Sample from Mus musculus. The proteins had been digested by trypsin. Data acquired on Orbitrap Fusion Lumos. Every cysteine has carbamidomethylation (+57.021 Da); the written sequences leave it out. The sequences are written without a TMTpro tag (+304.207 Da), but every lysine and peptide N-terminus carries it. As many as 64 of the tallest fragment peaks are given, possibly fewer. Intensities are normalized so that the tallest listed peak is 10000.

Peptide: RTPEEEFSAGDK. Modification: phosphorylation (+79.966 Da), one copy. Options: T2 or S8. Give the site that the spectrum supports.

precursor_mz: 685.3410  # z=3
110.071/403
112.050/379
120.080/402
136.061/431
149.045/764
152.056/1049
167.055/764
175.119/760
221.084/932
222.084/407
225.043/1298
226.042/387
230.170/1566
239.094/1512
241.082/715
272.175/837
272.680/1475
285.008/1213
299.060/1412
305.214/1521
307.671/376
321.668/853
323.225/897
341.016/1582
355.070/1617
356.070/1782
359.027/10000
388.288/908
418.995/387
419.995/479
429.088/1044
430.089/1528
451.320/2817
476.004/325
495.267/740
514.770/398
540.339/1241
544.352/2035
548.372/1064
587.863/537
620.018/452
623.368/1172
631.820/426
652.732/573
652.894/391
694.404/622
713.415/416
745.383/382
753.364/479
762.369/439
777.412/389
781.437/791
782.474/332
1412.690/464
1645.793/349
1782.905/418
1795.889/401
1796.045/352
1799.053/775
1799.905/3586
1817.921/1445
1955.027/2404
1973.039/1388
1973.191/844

Site assignment: T2 (RT(+79.97)PEEEFSAGDK). On the basis of b2^2 at 321.668, y5 at 781.437 and y10 at 1412.690, the site that fits is T2, not S8.

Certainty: 99%
Marked peaks: y1 451.320, b2-H3PO4 544.352, tag ion 305.214, b2-H3PO4^2 272.680, y3 623.368, b2^2 321.668, y5 781.437, y4 694.404, b11-H3PO4^2 753.364, y10 1412.690, b8-H3PO4^2 631.820, F immonium 120.080, b6-H3PO4^2 514.770